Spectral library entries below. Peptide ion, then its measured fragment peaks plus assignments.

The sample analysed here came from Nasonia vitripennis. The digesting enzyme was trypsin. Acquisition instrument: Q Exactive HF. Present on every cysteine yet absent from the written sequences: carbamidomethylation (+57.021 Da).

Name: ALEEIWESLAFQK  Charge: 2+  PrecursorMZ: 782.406
120.0809;21(F immonium) 129.1023;14(y1-H2O)
130.0862;7(y1-NH3) 136.0757;12
147.1127;16(y1) 157.1334;70(a2)
159.0914;16(W immonium) 173.1283;3(int SL-CO)
175.1184;5 185.1282;70(b2)
197.1289;3 201.1234;12(int SL)
207.1131;6 215.1386;8(int LE-CO)
231.0967;2(int EE-CO) 235.1083;3
241.0799;10(int EE-H2O) 242.1502;5
243.1331;13(int LE) 257.1606;7(y2-H2O)
258.1436;16(y2-NH3) 259.0916;42(int EE)
275.1704;14(y2) 276.1335;10(int FQ)
314.1709;31(b3) 316.1275;3(int WE)
326.1700;3 344.1833;3
354.1642;7(int LEE-H2O) 372.1764;24(int LEE)
378.1783;6 400.1693;6
415.2189;10(a4) 422.2391;36(y3)
425.2038;3(b4-H2O) 443.2127;56(b4)
444.2762;3 491.2607;3
493.2747;34(y4) 511.2773;5
528.3036;11(a5) 540.2407;5
556.2994;9(b5) 558.2518;3(int EEIW)
606.3614;12(y5) 613.3278;2
661.3629;3 693.3924;41(y6)
700.3539;3 742.3721;3(b6)
793.3671;5 804.4136;6
821.3887;2 822.4356;50(y7)
920.4561;7 958.4584;2(b8)
991.4979;6 992.5314;3
1008.5133;100(y8) 1121.5961;31(y9)
1250.6389;13(y10) 1252.6259;2
1321.7031;2 1379.6819;13(y11)
Reliability: 99%

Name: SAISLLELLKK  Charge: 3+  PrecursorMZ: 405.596
84.0446;3(E-H2O immonium) 84.0809;7(K-NH3 immonium)
86.0967;100(L/I immonium) 87.0554;7
120.0806;16 127.0727;6
129.1019;19(y1-H2O) 130.0861;7(y1-NH3)
131.0810;59(a2) 136.0755;3
143.1172;2 147.1124;11(y1)
157.1329;10 158.0929;2
159.0761;25(b2) 173.1280;34(int IS-CO)
175.1182;7 199.1796;4
201.1228;20(int IS) 242.1856;4(int LK)
275.2063;9(y2) 296.1959;2(int ISL-H2O)
314.2079;3(int ISL) 341.1796;3(b4-H2O)
356.2170;7(int LLE) 367.5029;2
372.2528;2(y6++) 379.2057;8
387.1584;2 388.2890;3(y3)
469.3040;2 472.3111;11(y8++)
501.3722;9(y4) 528.8529;4(y9++)
551.7343;2 556.3328;2
630.4161;15(y5) 743.5004;21(y6)
856.5824;9(y7) 943.6120;15(y8)
Reliability: 99%

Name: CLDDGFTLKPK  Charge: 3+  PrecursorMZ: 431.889
98.9845;7 101.0714;18
104.0529;4 110.0714;8
120.0710;3 120.0807;100(F immonium)
129.1020;49(y1-H2O) 130.0862;6(y1-NH3)
133.0428;17(a1) 136.0754;9
147.1124;13(y1) 173.1288;3
175.1184;6 177.1017;3
183.1129;3 185.0551;6
187.1079;8 187.1444;3
193.0959;3 201.1238;7
203.0668;4 217.0636;4
221.1031;6 226.1538;12(y2-H2O)
229.0992;16 231.0611;9
235.1187;36 242.1862;3
244.1651;51(y2) 246.1265;43(a2)
262.0851;8 264.6495;6
272.1030;3 274.1210;6(b2)
285.1013;16 285.1327;5
288.0816;9(int DDG) 293.6992;3(y5++)
294.1465;10 294.1812;15
303.1111;3 344.9760;3
367.2071;17 372.2614;11(y3)
373.2166;3 389.1459;3(b3)
409.1552;7 448.1109;3
459.1948;3 485.3438;12(y4)
501.3152;9 510.2820;3
510.7700;4(y9++) 523.1982;9
528.2908;50 540.2205;6
561.1985;8(b5) 570.2289;4
586.3898;23(y5) 588.3425;19
634.2226;3 651.2528;4
693.3878;3 735.4100;11
Reliability: 99%

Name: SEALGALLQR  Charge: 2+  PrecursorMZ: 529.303
84.0449;3(E-H2O immonium) 84.0812;4
86.0968;31(L/I immonium) 101.0708;1(Q immonium)
102.0555;2(E immonium) 110.0713;3
120.0807;5 126.0549;3
129.1021;10 136.0754;6
147.1123;4 154.0494;6
157.1331;12(int AL-CO) 171.0759;7
171.1123;3(int LG) 175.1184;12(y1)
185.1287;6(int AL) 189.0866;36(a2)
197.1282;1 199.0712;1(b2-H2O)
199.1802;7(int LL-CO) 201.0865;1(int EA)
201.1223;1 217.0814;78(b2)
227.1759;6(int LL) 237.1336;1
242.1489;6(int LQ) 251.1029;5
270.1081;4(b3-H2O) 286.1496;4(y2-NH3)
288.1182;68(b3) 303.1768;5(y2)
313.1855;1(int ALGA) 345.1399;1
355.2336;1(int LLQ) 373.2068;3(a4)
399.2339;1(y3-NH3) 401.2045;2(b4)
416.2612;10(y3) 426.2691;1(int ALLQ)
440.2102;1(b5-H2O) 511.2503;3(b6-H2O)
600.3795;15(y5) 605.2906;3
640.3754;1(y6-NH3) 657.4025;100(y6)
770.4861;33(y7) 841.5231;36(y8)
Reliability: 99%